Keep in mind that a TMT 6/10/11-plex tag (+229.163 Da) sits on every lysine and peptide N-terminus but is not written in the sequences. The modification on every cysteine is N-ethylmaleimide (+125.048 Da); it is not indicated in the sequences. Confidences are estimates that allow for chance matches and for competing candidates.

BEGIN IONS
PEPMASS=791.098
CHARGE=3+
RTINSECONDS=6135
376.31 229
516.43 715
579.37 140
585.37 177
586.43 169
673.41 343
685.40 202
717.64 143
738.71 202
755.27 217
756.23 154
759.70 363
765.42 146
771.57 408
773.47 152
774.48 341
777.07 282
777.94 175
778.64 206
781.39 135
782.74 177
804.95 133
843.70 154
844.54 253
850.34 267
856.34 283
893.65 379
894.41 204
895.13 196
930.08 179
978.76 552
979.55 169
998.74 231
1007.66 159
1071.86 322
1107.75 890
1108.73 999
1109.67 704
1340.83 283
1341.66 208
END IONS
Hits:
1. WGLVCAGLADMARPAEK (probable)
Mods: only the fixed ones
Chemical formula: C100[13C]8H173N25[15N]2O28S2
Theoretical neutral mass: 2370.2594 Da
Intensity explained: 33%
Backbone bonds with an ion: 7 of 16
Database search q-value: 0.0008
Protein: Mitochondrial pyruvate carrier 2 (Mpc2, Q9D023)
Protein's organism: Mus musculus
Neutral mass: 2370.272 Da
Order taken from the database: G2-L3, C5-D10, M11-A12, P14-E16
Fragment ions: 376.31: y1 | 516.43: y7^2 | 673.41: y4 | 685.40: b4 | 771.57: b12^2 | 850.34: b13^2 | 893.65: y14^2 | 978.76: y16^2 | 998.74: b16^2 | 1340.83: b10 | 1341.66: b10 iso1

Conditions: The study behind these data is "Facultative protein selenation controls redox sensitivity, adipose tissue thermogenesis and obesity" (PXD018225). Organism: Mus musculus. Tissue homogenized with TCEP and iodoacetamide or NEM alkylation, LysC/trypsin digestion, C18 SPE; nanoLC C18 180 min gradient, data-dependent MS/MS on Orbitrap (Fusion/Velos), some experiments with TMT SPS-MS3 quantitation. The protein sample was treated with trypsin for digestion. Data were collected with CID fragmentation on LTQ Orbitrap Velos. Low-resolution MS/MS; allow 0.5 m/z on fragment masses.